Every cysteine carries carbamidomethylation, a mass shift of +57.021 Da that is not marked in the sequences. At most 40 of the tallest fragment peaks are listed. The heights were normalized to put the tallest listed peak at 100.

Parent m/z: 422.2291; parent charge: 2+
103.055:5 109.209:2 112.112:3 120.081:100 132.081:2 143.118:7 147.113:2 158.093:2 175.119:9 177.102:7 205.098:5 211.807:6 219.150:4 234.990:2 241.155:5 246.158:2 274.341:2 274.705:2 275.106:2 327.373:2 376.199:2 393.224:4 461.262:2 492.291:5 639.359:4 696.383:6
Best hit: FGFVFAR [99%]
Calculated mass: 842.4439 Da; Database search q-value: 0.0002
Peak labels: Imm-F 120.081, y1-NH3+ 158.093, y1+ 175.119, a2+ 177.102, b2+ 205.098, y2+ 246.158, y3-NH3+ 376.199, y3+ 393.224, y4+ 492.291, y5+ 639.359, y6+ 696.383

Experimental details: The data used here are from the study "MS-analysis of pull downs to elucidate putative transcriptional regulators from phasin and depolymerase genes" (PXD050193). Sampled organism(s): Cupriavidus necator H16. Biotinylated promoter DNA on streptavidin magnetic beads pulled down proteins from French-press lysates. Eluates were separated by SDS-PAGE, then in-gel reduced, alkylated and trypsin-digested, and desalted on C18 StageTips. Analysis used a 50 cm C18 nanoLC column on a Q Exactive HF, DDA top10 HCD. Sample details: strain: Re2058/pCB113 (derived from H16); material: promoter pull-down eluate from crude protein extract; medium: mineral salts medium with canola oil and urea; treatment: promoter DNA pull-down. The peptides result from digestion with trypsin. Spectrometer: Q Exactive HF. Note that fragments of known charge are reported as if singly charged.